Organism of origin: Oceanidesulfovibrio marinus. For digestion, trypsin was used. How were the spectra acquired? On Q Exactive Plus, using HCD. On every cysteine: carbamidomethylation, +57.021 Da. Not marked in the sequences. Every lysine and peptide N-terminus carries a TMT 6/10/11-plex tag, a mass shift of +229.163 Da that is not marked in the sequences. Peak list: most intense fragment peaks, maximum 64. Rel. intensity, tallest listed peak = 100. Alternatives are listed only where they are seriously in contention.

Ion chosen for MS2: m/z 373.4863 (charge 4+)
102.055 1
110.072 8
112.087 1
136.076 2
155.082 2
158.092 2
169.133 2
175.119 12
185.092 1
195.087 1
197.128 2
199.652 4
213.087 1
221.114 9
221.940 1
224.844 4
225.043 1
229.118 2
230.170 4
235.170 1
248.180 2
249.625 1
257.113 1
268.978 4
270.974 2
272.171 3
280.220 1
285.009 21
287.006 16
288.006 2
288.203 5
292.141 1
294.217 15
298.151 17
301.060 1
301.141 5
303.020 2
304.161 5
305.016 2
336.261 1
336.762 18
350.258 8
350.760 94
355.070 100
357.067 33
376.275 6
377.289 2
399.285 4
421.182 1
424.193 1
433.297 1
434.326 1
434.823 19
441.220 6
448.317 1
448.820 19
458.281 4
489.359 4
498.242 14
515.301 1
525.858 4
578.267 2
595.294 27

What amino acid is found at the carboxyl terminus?
Residue: arginine (R).

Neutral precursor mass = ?
Using (m/z − 1.00728) × 4, the mass is 1489.916 Da.

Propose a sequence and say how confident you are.
KIPVPGHER [very strong]

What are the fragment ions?
175.119 y1; 304.161 y2; 441.220 y3; 221.114 y3++; 498.242 y4; 249.625 y4++; 595.294 y5; 298.151 y5++; 294.217 b1++; 350.760 b2++; 399.285 b3++; 448.820 b4++; 525.858 b6++; 158.092 y1-NH3; 424.193 y3-NH3; 578.267 y5-NH3; 155.082 int PG; 169.133 int PV-CO; 195.087 int GH; 197.128 int PV; 292.141 int PGH; 421.182 int PGHE; 102.055 E immonium; 110.072 H immonium; 112.087 R-NH3 immonium; 230.170 tag ion

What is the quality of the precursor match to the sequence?
+1.8 ppm, based on a calculated m/z of 373.4856.

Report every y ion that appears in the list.
y1, y2, y3, y4 and y5.